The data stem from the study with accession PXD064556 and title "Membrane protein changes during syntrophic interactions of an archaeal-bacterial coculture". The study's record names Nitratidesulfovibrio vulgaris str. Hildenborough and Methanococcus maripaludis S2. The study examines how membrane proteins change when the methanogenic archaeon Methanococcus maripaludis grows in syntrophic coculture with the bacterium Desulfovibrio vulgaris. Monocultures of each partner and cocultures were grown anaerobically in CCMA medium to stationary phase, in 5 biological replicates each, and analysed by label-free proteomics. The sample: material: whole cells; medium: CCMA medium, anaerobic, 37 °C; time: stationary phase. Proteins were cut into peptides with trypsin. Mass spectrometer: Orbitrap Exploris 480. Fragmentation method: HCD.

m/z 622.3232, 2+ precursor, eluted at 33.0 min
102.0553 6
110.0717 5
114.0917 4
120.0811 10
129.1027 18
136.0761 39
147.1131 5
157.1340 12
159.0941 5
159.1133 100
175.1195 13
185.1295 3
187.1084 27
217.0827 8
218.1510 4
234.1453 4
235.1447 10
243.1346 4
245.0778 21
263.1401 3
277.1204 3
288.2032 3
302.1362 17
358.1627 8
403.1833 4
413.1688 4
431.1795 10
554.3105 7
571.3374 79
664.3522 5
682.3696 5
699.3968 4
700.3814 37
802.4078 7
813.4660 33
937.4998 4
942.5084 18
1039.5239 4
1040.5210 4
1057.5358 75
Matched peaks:
a2 159.1133
y4 571.3374
y8 1057.5358
y5 700.3814
y6 813.4660
b2 187.1084
internal DE 245.0778
y7 942.5084
b3 302.1362
y1 175.1195
b4 431.1795
internal DEL 358.1627
internal DE-CO 217.0827
y4-NH3 554.3105
imm E 102.0553
y5-H2O 682.3696
imm W 159.0941
internal EL 243.1346
a4 403.1833
y8-H2O 13C 1040.5210
b4-H2O 413.1688
y8-H2O 1039.5239
y2 288.2032
Assignment: SVDELEPWIR
Match confidence: secure
Modifications: none | Precursor mass error: +5.9 ppm | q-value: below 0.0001 | Protein: Rhodanese-like domain protein (DVU_3037, Q726R9) | Order not fixed by the main ion series: S1-V2, P7-W8